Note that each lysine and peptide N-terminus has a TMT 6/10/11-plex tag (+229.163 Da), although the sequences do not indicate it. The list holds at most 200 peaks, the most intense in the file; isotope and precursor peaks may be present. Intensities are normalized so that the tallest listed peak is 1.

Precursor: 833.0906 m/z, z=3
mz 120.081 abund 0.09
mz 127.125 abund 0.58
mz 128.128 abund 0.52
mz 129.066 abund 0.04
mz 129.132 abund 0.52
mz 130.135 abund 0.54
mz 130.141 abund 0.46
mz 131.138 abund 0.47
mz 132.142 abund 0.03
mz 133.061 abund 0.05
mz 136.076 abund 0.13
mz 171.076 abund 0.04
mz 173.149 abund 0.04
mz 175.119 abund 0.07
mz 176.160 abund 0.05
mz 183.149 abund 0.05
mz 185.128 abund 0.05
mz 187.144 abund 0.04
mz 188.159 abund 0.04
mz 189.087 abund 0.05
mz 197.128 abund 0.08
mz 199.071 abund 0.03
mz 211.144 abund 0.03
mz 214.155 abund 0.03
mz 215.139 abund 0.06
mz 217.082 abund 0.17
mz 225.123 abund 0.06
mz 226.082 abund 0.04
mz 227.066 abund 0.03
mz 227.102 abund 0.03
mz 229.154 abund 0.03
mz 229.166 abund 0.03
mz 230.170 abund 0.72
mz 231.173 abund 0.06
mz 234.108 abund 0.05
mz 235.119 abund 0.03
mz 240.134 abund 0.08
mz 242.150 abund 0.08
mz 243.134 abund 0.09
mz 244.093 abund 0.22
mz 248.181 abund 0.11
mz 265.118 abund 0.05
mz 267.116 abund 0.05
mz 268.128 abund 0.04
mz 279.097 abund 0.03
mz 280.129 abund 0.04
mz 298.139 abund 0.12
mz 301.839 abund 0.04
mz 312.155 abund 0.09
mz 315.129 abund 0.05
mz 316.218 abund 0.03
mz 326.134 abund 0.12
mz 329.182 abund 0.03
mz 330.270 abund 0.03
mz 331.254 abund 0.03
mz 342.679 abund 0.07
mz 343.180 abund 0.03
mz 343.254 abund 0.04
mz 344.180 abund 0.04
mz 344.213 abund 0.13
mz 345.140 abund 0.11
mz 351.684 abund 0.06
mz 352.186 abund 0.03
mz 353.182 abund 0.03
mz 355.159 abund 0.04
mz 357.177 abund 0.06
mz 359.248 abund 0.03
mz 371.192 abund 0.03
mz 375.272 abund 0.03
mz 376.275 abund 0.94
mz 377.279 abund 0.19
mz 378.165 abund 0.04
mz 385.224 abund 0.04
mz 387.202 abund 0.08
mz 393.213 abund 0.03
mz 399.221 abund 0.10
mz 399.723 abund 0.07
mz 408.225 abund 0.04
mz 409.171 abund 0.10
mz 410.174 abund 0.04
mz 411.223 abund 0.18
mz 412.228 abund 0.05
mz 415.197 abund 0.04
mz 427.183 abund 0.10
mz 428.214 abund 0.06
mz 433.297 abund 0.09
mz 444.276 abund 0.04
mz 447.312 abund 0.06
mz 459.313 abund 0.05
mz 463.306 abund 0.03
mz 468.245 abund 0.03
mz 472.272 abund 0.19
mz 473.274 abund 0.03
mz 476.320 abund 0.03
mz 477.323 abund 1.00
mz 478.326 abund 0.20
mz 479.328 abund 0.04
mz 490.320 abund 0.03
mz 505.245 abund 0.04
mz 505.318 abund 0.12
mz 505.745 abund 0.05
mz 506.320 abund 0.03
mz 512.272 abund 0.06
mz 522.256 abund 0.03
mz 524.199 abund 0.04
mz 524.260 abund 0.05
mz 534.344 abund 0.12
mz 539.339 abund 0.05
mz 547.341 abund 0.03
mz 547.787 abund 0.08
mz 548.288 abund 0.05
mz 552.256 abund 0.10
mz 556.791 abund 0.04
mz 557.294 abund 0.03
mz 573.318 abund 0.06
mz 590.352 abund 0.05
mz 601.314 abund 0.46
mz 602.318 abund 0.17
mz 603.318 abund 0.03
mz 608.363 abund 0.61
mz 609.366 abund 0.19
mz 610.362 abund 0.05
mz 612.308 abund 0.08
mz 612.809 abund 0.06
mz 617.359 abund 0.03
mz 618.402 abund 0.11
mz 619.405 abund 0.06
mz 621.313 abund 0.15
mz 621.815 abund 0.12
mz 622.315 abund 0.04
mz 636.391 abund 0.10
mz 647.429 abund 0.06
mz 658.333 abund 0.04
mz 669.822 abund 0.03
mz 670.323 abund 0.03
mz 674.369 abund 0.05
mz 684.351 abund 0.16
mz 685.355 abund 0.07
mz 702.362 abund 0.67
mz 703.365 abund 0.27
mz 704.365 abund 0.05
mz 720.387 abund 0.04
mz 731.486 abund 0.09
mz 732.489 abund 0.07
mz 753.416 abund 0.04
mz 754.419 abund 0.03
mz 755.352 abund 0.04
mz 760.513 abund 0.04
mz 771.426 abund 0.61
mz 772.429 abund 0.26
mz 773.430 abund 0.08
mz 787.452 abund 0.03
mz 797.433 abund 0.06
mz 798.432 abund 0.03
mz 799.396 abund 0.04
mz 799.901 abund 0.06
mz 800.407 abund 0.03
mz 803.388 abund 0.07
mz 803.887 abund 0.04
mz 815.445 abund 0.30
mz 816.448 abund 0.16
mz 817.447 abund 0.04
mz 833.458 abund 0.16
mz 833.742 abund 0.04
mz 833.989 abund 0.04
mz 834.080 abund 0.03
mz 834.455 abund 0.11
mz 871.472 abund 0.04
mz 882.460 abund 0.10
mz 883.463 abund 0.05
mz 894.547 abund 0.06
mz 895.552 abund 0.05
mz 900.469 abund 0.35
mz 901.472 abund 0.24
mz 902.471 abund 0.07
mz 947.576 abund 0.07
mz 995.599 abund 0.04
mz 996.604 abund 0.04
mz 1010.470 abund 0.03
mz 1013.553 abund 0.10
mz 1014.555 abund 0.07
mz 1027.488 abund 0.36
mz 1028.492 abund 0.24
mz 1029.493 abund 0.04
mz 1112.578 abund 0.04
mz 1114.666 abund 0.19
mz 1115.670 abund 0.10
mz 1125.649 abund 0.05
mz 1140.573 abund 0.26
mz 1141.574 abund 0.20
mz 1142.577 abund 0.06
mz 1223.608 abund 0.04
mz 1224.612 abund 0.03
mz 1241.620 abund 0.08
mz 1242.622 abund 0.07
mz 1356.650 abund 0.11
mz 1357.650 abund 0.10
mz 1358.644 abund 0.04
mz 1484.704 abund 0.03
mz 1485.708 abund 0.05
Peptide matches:
* NQETIN[Ammonia-loss]DLTDQLEYMTK 75%
Marked peaks: 127.125 reporter ion; 128.128 reporter ion; 129.132 reporter ion; 130.135 reporter ion; 130.141 reporter ion; 131.138 reporter ion; 132.142 reporter ion isotope; 136.076 Imm-Y; 187.144 int TI-CO; 189.087 int TD-CO; 197.128 int TI-H2O; 199.071 int TD-H2O; 214.155 int QL-CO; 215.139 int TI; 217.082 int TD; 225.123 int LE-H2O; 230.170 cleaved tag; 231.173 cleaved tag isotope; 242.150 int QL; 243.134 int LE; 244.093 int DQ; 312.155 int TIN[Ammonia-loss]; 316.218 a1; 326.134 int IN[Ammonia-loss]D; 344.180 int ETI; 344.213 b1; 345.140 int TDQ; 353.182 int QLE-H2O; 357.177 int DQL; 359.248 y1-NH3; 371.192 int QLE; 376.275 y1; 377.279 y1 isotope; 427.183 int TIN[Ammonia-loss]D; 444.276 a2; 459.313 y2-H2O; 472.272 b2; 473.274 b2 isotope; 477.323 y2; 478.326 y2 isotope; 479.328 y2 2nd isotope; 573.318 a3; 590.352 y3-H2O; 601.314 b3; 602.318 b3 isotope; 603.318 b3 2nd isotope; 608.363 y3; 609.366 y3 isotope; 674.369 a4; 684.351 b4-H2O; 685.355 b4-H2O isotope; 702.362 b4; 703.365 b4 isotope; 704.365 b4 2nd isotope; 753.416 y4-H2O; 754.419 y4-H2O isotope; 771.426 y4; 772.429 y4 isotope; 773.430 y4 2nd isotope; 787.452 a5; 797.433 b5-H2O; 798.432 b5-H2O isotope; 815.445 b5; 816.448 b5 isotope; 817.447 b5 2nd isotope; 882.460 y5-H2O; 883.463 y5-H2O isotope; 900.469 y5; 901.472 y5 isotope; 902.471 y5 2nd isotope; 1010.470 b7-NH3; 1013.553 y6; 1014.555 y6 isotope; 1027.488 b7; 1028.492 b7 isotope; 1029.493 b7 2nd isotope; 1112.578 a8; 1140.573 b8; 1141.574 b8 isotope; 1142.577 b8 2nd isotope; 1223.608 b9-H2O; 1224.612 b9-H2O isotope; 1241.620 b9; 1242.622 b9 isotope; 1356.650 b10; 1357.650 b10 isotope; 1358.644 b10 2nd isotope; 1484.704 b11; 1485.708 b11 isotope

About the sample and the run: Taxonomy: Haliotis discus hannai. Protease used: trypsin. Spectra were recorded on LTQ FT using HCD fragmentation.